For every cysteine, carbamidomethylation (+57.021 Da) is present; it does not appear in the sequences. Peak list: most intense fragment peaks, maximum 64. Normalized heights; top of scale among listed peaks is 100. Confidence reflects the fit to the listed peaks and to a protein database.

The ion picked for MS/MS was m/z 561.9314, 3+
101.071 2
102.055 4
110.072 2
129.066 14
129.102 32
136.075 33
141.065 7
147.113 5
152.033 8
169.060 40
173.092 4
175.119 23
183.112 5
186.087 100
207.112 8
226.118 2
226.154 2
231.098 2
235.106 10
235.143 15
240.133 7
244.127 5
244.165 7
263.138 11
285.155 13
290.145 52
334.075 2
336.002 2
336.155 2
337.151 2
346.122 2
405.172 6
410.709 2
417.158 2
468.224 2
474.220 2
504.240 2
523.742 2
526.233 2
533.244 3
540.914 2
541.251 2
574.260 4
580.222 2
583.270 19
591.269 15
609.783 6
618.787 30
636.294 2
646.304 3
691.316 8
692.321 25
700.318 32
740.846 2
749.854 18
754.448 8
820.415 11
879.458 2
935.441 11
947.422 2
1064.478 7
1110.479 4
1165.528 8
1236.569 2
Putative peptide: GQVYATEDKTSVDDR
Confidence: confident
Not ruled out: nothing close
Precursor error: -1.4 ppm | Matched intensity: 81% | Backbone bonds with an ion: 13 of 14 | Organism: Mus musculus
Labelled peaks: 175.119 y1 +R, 290.145 y2 +D, 405.172 y3 +D, 504.240 y4 +V, 591.269 y5 +S, 692.321 y6 +T, 820.415 y7 +K, 410.709 y7²⁺, 935.441 y8 +D, 468.224 y8²⁺, 1064.478 y9 +E, 1165.528 y10 +T, 583.270 y10²⁺, 1236.569 y11 +A, 618.787 y11²⁺, 700.318 y12²⁺ +Y, 749.854 y13²⁺ +V, 186.087 b2 +GQ, 285.155 b3 +V, 523.742 y9-H2O²⁺, 574.260 y10-H2O²⁺, 609.783 y11-H2O²⁺, 691.316 y12-H2O²⁺, 740.846 y13-H2O²⁺, 169.060 b2-NH3, 173.092 int. AT, 207.112 int. YA-CO, 231.098 int. TE, 235.106 int. YA, 235.143 int. VY-CO, 244.127 int. DK, 263.138 int. VY, 336.155 int. YAT, 346.122 int. TED, 417.158 int. ATED, 474.220 int. TEDK, 101.071 immonium Q, 102.055 immonium E, 136.075 immonium Y

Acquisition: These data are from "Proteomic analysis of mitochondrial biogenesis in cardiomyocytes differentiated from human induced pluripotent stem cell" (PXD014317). The study's record names Homo sapiens and Mus musculus. Recorded for this sample: material: heart; time: neonatal (postnatal day 1); extract: mitochondria-enriched protein extract. Protease used: trypsin. Measured on Q Exactive.